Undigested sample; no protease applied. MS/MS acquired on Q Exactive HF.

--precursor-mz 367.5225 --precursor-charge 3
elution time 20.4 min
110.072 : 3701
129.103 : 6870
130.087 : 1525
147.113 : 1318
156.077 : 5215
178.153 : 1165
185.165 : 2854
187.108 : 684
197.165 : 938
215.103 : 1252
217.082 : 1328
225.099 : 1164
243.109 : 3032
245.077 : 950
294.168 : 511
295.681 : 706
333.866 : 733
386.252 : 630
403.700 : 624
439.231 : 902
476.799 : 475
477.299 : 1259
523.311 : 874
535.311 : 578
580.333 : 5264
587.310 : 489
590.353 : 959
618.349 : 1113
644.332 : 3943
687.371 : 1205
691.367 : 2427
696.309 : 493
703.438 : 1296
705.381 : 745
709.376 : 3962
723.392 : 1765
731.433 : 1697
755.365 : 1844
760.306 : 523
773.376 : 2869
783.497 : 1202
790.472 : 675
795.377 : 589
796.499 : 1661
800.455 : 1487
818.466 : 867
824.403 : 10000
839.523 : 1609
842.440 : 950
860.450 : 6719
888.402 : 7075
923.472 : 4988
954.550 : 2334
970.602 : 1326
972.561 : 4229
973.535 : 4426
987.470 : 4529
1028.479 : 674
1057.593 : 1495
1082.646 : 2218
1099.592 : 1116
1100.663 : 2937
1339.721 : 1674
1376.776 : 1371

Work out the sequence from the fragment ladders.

The precursor ion (m/z 367.5225, charge 3+) has a neutral mass of 1099.546 Da.

Reading the y ions from the C-terminus, with water plus a proton (19.018) as the start:
y1 147.113: +128.095 = K
y ion 587.310: +440.197 = residues not identified by this step
y ion 644.332: +57.022 = G
y ion 773.376: +129.044 = E
y ion 888.402: +115.026 = D
y ion 987.470: +99.068 = V
The whole peptide (MH+) lies 113.08 above the last y ion, matching L/I

The steps fix LVDEG[440.197 Da]K, where a mass stands for residues that they leave open. L = Leu or Ile.

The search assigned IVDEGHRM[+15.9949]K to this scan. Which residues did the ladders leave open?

Gap 440.197 -> HRM[+15.9949] (440.195)
The peptide's calculated mass is 1099.544 Da.

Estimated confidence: 99%
Peak identities: 824.403 y7-64, 888.402 y7, 129.103 y1-18, 580.333 y5-64, 923.472 y8-64, 987.470 y8, 709.376 y6-64, 644.332 y5, 110.072 imm(H), 773.376 y6, 185.165 a2, 755.365 y6-18, 130.087 y1-17, 147.113 y1, 523.311 y4-64, 386.252 y3-64, 587.310 y4